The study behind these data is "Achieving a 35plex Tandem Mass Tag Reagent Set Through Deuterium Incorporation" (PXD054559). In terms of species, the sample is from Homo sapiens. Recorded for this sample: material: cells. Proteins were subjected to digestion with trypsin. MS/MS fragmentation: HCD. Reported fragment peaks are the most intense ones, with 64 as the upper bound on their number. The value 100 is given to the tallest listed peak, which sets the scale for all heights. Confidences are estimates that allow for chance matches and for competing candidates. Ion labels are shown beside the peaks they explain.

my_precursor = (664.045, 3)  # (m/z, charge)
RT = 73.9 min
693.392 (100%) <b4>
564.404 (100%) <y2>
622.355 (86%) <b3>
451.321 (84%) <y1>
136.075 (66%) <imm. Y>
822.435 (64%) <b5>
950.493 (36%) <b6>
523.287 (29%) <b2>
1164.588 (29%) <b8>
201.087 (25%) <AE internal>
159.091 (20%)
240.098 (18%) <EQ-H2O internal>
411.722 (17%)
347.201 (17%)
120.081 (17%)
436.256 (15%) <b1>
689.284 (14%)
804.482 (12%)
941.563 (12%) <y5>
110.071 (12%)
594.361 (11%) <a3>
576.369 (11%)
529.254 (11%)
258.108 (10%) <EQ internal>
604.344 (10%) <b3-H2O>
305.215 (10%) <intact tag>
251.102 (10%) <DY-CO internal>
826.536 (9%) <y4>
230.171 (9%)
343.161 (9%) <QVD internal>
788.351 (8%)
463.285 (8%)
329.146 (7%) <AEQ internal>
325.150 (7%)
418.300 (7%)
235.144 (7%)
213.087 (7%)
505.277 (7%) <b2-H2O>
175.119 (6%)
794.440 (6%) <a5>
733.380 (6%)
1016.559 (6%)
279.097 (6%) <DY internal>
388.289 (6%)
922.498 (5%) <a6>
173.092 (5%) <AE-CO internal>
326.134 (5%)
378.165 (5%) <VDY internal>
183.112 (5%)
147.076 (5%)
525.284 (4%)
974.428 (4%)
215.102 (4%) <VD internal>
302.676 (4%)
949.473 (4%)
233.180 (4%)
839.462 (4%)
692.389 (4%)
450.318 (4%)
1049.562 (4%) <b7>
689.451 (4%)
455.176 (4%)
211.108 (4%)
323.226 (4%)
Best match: (+304.21)-MSVAEQVDYVIK(+304.21) - high
Calculated mass: 1989.1102 Da
Matched intensity: 74%
Backbone bonds with an ion: 10 of 11
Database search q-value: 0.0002
Source protein: Serine/threonine-protein kinase SMG1 (SMG1, Q96Q15)
Residues whose order the peaks leave open: Y9-V10